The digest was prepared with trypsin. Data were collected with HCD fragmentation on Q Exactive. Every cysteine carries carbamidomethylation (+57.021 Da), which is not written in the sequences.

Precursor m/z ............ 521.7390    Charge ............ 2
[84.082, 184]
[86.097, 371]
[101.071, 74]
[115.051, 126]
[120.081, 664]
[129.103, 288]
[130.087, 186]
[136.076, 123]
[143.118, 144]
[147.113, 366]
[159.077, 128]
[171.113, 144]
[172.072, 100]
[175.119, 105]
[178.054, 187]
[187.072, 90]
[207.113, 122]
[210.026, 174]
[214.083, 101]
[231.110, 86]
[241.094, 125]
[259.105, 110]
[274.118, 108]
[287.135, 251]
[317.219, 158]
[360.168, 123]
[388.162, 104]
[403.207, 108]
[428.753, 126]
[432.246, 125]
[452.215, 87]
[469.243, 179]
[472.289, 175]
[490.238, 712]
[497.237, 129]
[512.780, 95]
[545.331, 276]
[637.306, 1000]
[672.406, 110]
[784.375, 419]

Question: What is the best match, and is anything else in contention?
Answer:
1) GGGSFFSNNR (almost certain)

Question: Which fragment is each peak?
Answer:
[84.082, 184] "n/a"
[86.097, 371] "n/a"
[101.071, 74] "n/a"
[115.051, 126] "b2"
[120.081, 664] "immonium F"
[129.103, 288] "n/a"
[130.087, 186] "n/a"
[136.076, 123] "n/a"
[143.118, 144] "n/a"
[147.113, 366] "n/a"
[159.077, 128] "n/a"
[171.113, 144] "n/a"
[172.072, 100] "b3"
[175.119, 105] "y1"
[178.054, 187] "n/a"
[187.072, 90] "n/a"
[207.113, 122] "n/a"
[210.026, 174] "n/a"
[214.083, 101] "n/a"
[231.110, 86] "a4"
[241.094, 125] "b4-H2O"
[259.105, 110] "b4"
[274.118, 108] "n/a"
[287.135, 251] "n/a"
[317.219, 158] "n/a"
[360.168, 123] "n/a"
[388.162, 104] "b5-H2O"
[403.207, 108] "y3"
[428.753, 126] "n/a"
[432.246, 125] "n/a"
[452.215, 87] "n/a"
[469.243, 179] "n/a"
[472.289, 175] "n/a"
[490.238, 712] "y4"
[497.237, 129] "n/a"
[512.780, 95] "n/a"
[545.331, 276] "n/a"
[637.306, 1000] "y5"
[672.406, 110] "n/a"
[784.375, 419] "y6"